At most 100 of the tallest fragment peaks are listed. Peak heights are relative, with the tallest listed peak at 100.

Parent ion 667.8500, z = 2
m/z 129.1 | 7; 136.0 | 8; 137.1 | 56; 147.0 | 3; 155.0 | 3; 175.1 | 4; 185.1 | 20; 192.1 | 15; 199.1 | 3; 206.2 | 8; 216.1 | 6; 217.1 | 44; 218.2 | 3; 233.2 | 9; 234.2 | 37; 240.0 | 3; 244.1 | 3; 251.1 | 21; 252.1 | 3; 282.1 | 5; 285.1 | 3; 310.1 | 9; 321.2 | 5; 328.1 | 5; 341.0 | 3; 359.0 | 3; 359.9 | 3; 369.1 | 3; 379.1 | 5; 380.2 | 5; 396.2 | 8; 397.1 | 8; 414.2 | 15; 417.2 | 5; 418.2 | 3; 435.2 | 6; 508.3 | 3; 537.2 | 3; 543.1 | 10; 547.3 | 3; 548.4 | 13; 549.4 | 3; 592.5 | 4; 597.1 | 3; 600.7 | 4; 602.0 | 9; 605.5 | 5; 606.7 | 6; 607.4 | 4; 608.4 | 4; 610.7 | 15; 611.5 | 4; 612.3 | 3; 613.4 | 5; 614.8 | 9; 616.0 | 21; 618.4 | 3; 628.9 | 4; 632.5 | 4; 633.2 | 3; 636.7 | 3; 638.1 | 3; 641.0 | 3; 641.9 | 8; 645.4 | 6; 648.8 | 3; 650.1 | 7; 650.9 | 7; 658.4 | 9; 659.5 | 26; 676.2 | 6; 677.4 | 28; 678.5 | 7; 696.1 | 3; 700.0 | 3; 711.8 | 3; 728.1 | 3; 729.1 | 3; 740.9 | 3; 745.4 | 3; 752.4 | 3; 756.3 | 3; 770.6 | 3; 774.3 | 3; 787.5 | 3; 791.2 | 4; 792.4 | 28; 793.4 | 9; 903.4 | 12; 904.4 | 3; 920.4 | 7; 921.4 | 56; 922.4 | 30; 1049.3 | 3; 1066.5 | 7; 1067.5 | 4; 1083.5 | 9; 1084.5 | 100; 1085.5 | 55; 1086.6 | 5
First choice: NK[+8.0142]YEDEINK[+8.0142]R[+10.0083]
Match confidence: very high, 99%
Next best: none
Molecular formula: C37[13C]18H89N9[15N]8O20
Error: +1.3 ppm
Bonds covered: 9 of 9
Precursor neutral mass: 1333.685 Da
Assignments:
185.1	y1
321.2	y2
435.2	y3
548.4	y4
677.4	y5
792.4	y6
921.4	y7
1084.5	y8
610.7	y9++
251.1	b2
414.2	b3
903.4	y7-H2O
1066.5	y8-H2O
602.0	y9-H2O++
233.2	b2-H2O
234.2	b2-NH3
396.2	b3-H2O
543.1	y8++ or b4
136.0	imm. Y
549.4	y4 isotope
678.5	y5 isotope
793.4	y6 isotope
922.4	y7 isotope
1085.5	y8 isotope

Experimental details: Derived from Homo sapiens. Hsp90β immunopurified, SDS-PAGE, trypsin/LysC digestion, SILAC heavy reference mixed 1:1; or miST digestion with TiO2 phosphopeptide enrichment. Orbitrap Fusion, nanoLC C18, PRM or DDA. Data were collected on Orbitrap Fusion. Expect fragment mass errors of up to 0.5 m/z.